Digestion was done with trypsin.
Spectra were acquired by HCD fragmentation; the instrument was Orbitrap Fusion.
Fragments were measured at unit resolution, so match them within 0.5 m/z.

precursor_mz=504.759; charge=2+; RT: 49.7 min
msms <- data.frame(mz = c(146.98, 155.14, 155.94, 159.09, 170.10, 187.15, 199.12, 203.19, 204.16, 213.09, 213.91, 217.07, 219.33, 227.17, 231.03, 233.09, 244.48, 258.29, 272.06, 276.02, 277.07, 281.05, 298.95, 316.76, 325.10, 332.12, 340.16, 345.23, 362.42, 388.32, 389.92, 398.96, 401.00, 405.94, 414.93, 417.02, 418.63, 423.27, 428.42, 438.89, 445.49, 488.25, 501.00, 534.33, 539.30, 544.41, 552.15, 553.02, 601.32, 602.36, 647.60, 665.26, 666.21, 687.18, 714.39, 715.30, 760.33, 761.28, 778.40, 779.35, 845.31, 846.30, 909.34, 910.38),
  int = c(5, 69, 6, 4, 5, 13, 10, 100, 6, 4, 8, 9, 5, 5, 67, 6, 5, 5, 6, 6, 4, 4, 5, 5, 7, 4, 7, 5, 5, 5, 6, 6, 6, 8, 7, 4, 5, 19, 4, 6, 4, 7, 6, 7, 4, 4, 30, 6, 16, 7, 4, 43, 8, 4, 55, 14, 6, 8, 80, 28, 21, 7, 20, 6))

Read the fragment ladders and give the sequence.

Precursor m/z 504.759, charge 2+, neutral mass 1007.503 Da.

y series (read from the C-terminus; start 19.018, water plus a proton):
y1 146.98: +127.96 = K/Q
y2 276.02: +129.04 = E
y3 423.27: +147.25 = possibly F, or M(+15.99)
y4 552.15: +128.88 = E
y5 665.26: +113.11 = L/I
y6 778.40: +113.14 = L/I
y7 909.34: +130.94 = M
Mass difference, last y ion to MH+: 99.17 = V

These singly charged ions give only part of the sequence: VMLLE<147.25>E(K/Q). I and L are not distinguished.

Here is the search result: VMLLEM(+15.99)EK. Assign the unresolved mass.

M(+15.99) weighs 147.035, for the gap of 147.25.
Whole peptide: calculated 1007.503 Da, measured 1007.503.

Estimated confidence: high, 99%
What each peak is: a2 203.19, y6 778.40, b2 231.03, y5 665.26, y4 552.15, y6 isotope 779.35, b7-NH3 845.31, y7 909.34, y3 423.27, y5 isotope 666.21, y6-NH3 761.28, b7-NH3 isotope 846.30, y2 276.02, y4 isotope 553.02, y6-H2O 760.33, y7 isotope 910.38, y1 146.98, b2-H2O 213.09